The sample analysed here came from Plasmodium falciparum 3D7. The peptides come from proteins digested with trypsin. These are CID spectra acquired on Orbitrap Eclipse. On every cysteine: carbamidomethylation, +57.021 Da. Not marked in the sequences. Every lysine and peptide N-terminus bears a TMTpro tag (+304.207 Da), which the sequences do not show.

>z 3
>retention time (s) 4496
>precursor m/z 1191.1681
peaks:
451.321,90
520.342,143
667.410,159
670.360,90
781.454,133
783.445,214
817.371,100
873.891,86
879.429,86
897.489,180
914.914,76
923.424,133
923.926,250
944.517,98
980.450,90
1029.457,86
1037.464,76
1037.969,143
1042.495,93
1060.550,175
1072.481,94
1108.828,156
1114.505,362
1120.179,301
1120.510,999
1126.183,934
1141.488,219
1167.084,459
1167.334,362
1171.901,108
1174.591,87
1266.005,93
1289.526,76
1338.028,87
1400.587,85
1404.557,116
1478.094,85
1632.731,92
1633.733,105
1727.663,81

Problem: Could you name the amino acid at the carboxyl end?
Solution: K (lysine).

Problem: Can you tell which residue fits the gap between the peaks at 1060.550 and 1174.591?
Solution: The observed gap, 114.041, agrees with the residue mass of asparagine (N), 114.043.

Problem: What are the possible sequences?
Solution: HNNINYNNNDDNVNNS(ph)CEYNFS(ph)K
P(correct): 0.99

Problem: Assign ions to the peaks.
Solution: y1 = 451.321; y4 = 879.429; y5 = 1042.495; b3 = 670.360; b4 = 783.445; b5 = 897.489; b6 = 1060.550; b7 = 1174.591; b11 = 1632.731; b12++ = 873.891; b13++ = 923.424; b14++ = 980.450; b15++ = 1037.464; y2-H3PO4 = 520.342; y3-H3PO4 = 667.410; y4-H3PO4 = 781.454; y5-H3PO4 = 944.517; y8-H3PO4 = 1400.587; b13-NH3++ = 914.914; b13++ iso1 = 923.926; b15++ iso1 = 1037.969; b11 iso1 = 1633.733

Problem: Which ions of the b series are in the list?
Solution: b3, b4, b5, b6, b7, b11, b12, b13, b14 and b15.

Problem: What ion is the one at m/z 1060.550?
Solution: The peak at m/z 1060.550 belongs to b6, i.e. the first 6 residues (HNNINY), charge 1+.

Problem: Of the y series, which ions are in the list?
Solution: y1, y4 and y5.